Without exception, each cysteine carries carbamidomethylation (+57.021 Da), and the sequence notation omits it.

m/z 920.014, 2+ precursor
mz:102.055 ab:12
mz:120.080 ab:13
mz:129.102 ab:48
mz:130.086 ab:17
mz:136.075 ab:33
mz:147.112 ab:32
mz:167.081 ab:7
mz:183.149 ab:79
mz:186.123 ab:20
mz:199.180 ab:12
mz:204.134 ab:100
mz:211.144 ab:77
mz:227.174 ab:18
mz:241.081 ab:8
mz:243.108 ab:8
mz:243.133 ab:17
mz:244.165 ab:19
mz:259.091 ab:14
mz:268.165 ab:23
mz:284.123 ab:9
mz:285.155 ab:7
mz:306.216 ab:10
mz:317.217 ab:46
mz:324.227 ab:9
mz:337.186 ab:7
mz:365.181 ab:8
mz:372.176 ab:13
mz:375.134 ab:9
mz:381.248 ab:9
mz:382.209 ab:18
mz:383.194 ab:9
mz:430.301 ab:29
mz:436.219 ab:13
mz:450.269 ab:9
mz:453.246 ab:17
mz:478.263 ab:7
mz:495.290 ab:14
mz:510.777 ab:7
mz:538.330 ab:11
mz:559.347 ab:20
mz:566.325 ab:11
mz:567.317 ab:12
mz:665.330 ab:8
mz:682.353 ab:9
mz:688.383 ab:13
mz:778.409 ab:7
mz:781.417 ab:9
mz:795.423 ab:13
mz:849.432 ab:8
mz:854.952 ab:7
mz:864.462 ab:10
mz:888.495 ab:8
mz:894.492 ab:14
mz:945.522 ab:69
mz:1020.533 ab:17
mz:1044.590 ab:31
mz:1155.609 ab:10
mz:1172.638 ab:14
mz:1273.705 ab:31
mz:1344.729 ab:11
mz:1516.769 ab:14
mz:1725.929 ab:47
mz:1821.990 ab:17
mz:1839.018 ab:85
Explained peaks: 102.055 [Imm-E], 129.102 [y1-H2O], 130.086 [y1-NH3], 147.112 [y1], 183.149 [a2], 186.123 [y2-H2O], 199.180 [int. LL-CO], 204.134 [y2], 211.144 [b2], 227.174 [int. LL], 241.081 [int. EE-H2O], 243.108 [int. GNA], 243.133 [int. LE], 259.091 [int. EE], 268.165 [int. PLG], 285.155 [int. LGN], 306.216 [b3-H2O], 317.217 [y3], 324.227 [b3], 372.176 [int. LEE], 381.248 [b4], 382.209 [int. PLGN], 430.301 [y4], 453.246 [int. PLGNA], 478.263 [b5-NH3], 495.290 [b5], 538.330 [a6], 559.347 [y5], 566.325 [b6], 688.383 [y6], 778.409 [b8-NH3], 795.423 [b8], 854.952 [y17-NH3 2+], 888.495 [y8], 894.492 [b9], 945.522 [y9], 1020.533 [b11-H2O], 1044.590 [y10], 1155.609 [y11-NH3], 1172.638 [y11], 1273.705 [y12], 1344.729 [y13], 1725.929 [y17], 1839.018 [precursor]
Top candidate: LPLGNATQVGSLEELLGK
Confidence in the match: almost certain, 99%
Monoisotopic mass: 1838.0149 Da
Matched intensity: 82%
Backbone bonds with an ion: 16 of 17
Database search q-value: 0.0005
Neutral mass: 1838.013 Da
Residues whose order the peaks leave open: S11-L12

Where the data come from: The protease here was trypsin. The instrument was Q Exactive. Processing: isotope clusters collapsed and converted to charge 1; other peaks left as measured.